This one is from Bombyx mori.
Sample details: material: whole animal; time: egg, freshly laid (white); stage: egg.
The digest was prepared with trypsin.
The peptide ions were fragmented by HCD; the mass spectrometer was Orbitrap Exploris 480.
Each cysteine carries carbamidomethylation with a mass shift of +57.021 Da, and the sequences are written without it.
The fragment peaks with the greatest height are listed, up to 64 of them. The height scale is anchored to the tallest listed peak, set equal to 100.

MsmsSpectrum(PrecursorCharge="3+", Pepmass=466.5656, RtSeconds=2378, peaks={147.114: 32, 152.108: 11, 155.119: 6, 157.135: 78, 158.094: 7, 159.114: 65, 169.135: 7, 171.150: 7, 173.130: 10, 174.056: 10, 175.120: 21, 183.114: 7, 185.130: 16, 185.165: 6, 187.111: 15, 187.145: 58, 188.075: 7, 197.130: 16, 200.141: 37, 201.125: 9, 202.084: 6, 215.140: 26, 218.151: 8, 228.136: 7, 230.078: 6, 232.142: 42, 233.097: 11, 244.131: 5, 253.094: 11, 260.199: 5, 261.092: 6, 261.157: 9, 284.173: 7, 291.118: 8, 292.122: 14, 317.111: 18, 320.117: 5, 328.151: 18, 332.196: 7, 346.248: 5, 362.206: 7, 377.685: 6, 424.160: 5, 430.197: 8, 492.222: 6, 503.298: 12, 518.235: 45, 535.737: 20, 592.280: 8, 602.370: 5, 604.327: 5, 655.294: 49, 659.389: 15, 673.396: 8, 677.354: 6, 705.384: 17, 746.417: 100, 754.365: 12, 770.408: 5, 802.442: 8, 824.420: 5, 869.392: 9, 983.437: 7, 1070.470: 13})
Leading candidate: LTLSNDVHGNDGR (prob. 99%)
Modifications: none
Formula: C56H92N20O22
Explained intensity: 38%
Precursor neutral mass: 1396.675 Da
Marked peaks: 175.120 y1 | 232.142 y2 | 518.235 y5 | 655.294 y6 | 328.151 y6²⁺ | 754.365 y7 | 377.685 y7²⁺ | 869.392 y8 | 983.437 y9 | 492.222 y9²⁺ | 1070.470 y10 | 535.737 y10²⁺ | 592.280 y11²⁺ | 215.140 b2 | 158.094 y1-NH3 | 197.130 b2-H2O | 187.145 a2 | 317.111 internal SND | 424.160 internal HGND | 430.197 internal LSND